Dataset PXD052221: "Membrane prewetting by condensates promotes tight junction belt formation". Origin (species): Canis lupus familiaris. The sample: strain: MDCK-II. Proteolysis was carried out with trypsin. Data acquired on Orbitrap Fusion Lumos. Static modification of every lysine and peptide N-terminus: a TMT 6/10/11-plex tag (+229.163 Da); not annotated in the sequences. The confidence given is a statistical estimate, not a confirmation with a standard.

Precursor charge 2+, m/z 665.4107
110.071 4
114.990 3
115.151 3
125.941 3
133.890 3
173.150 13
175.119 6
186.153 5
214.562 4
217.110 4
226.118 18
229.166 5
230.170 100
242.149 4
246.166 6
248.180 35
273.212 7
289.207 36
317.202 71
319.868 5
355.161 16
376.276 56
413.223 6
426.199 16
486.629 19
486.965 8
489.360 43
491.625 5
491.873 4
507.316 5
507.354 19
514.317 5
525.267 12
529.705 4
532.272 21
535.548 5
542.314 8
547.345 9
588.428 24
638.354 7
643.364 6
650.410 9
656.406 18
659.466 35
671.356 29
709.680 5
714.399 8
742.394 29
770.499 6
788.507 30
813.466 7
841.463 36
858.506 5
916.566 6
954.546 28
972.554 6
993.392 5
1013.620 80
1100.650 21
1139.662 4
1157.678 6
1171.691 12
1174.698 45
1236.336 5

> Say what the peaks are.
| m/z | ion |
|---|---|
| 230.170 | cleaved tag |
| 1013.620 | y7 |
| 317.202 | b1 |
| 376.276 | y1 |
| 489.360 | y2 |
| 841.463 | b6 |
| 289.207 | a1 |
| 659.466 | y4 |
| 788.507 | y5 |
| 742.394 | b5 |
| 671.356 | b4 |
| 954.546 | b7 |
| 588.428 | y3 |
| 656.406 | p-H2O(2+) |
| 226.118 | int. PQ |
| 426.199 | int. PQEA |
| 355.161 | int. PQE |
| 525.267 | int. PQEAV |
| 714.399 | a5 |
| 542.314 | b3 |
| 813.466 | a6 |
| 638.354 | int. PQEAVI |
| 770.499 | y5-H2O |
| 643.364 | a4 |
| 916.566 | y6 |
| 514.317 | a3 |
| 507.316 | y7(2+) |

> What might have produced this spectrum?
* SPQEAVIK 0.99

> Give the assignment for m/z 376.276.
Assignment for m/z 376.276: y1, i.e. the last residue (K), charge 1+.

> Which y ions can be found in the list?
y1, y2, y3, y4, y5, y6 and y7.